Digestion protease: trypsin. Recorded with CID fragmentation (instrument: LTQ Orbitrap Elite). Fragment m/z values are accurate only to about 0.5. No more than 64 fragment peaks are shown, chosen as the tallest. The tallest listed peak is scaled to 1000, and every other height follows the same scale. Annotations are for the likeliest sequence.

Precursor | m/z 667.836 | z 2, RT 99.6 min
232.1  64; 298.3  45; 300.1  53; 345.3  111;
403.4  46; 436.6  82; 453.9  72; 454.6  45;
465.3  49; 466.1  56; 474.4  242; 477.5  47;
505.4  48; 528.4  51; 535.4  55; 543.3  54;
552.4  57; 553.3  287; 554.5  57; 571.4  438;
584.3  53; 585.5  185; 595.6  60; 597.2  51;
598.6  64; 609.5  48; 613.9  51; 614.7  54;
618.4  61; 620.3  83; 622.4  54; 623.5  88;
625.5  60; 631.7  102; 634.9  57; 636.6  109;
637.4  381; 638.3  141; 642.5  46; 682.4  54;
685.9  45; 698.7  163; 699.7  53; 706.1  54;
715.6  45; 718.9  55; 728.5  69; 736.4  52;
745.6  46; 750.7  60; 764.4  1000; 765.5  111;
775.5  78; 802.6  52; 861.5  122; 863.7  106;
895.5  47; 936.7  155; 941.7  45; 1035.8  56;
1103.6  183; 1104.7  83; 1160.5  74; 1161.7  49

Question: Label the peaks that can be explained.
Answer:
  232.1 y2 +GR
  345.3 y3 +I
  474.4 y4 +E
  637.4 y5 +Y
  936.7 y8 +DAL
  300.1 b3 +[+42.0106]-GAE
  585.5 b6 +VDA
  861.5 b8 +LY
  1103.6 b10 +EI
  1160.5 b11 +G
  620.3 y5-NH3
  638.3 y5 iso1
  1104.7 b10 iso1
  1161.7 b11 iso1

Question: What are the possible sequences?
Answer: [+42.0106]-GAEVDALYEIGR (confidence 0.99)

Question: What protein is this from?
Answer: Sec39 domain-containing protein (LOC123145705, A0A3B6QIP6, Triticum aestivum), residues 2 to 13; the same sequence is also encoded elsewhere (other genes: 2).

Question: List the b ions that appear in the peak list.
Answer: b3, b6, b8, b10 and b11.

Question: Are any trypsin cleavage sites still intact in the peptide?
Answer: No.

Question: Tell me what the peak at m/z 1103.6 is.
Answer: m/z 1103.6, ion b10, the first 10 residues (GAEVDALYEI), charge 1+.